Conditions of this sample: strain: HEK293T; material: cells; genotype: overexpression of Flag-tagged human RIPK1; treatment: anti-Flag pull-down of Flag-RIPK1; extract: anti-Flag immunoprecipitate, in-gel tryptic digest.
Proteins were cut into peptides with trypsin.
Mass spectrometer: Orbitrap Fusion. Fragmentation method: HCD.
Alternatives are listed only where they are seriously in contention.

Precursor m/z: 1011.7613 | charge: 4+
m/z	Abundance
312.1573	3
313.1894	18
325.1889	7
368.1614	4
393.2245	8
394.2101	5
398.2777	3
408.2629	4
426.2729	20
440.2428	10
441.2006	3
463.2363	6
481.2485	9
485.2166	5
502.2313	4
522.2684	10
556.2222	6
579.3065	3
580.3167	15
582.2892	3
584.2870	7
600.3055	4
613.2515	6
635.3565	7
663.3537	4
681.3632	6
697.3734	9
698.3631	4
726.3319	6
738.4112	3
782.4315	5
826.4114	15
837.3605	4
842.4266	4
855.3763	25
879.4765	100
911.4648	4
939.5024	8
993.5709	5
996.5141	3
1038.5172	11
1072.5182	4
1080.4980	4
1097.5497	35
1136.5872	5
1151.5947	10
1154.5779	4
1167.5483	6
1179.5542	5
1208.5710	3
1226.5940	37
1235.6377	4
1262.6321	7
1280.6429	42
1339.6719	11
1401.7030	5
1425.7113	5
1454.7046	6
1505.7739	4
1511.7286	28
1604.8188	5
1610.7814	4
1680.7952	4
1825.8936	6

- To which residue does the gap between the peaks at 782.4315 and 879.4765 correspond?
  Measured gap 97.0450 versus residue mass 97.0528: a match to proline (P).

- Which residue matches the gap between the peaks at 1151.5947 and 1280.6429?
  Gap 129.0482: glutamate (E), residue mass 129.0426.

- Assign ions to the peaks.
  y3 +AFR 393.22, y4 +E 522.27, y5 +I 635.36, y6 +F 782.43, y7 +P 879.48, y7++ 440.24, y9 +SM 1097.55, y10 +E 1226.59, y11 +I 1339.67, y12 +D 1454.70, y13 +G 1511.73, y14 +V 1610.78, y17 +GGT 1825.89, b3 +QAL 313.19, b4 +I 426.27, b10 1038.52, b11 +L 1151.59, b12 +E 1280.64, b14 +PQ 1505.77, b15 +V 1604.82, y10-H2O 1208.57, b4-H2O 408.26, b12-H2O 1262.63, a4 398.28, internal-PVD 312.16, internal-PQV 325.19, internal-PVDE 441.20, internal-PQVC[Carbamidomethyl] 485.22, internal-PQVC[Carbamidomethyl]V 584.29, internal-PVDEDG 613.25, internal-PQVC[Carbamidomethyl]VI 697.37

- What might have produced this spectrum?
  QALIPVDEDGLEPQVC[Carbamidomethyl]VIELGGTVGDIESMPFIEAFR (prob. 0.99)

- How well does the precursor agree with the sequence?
  The m/z calculates to 1011.7550, so the error is +6.3 ppm.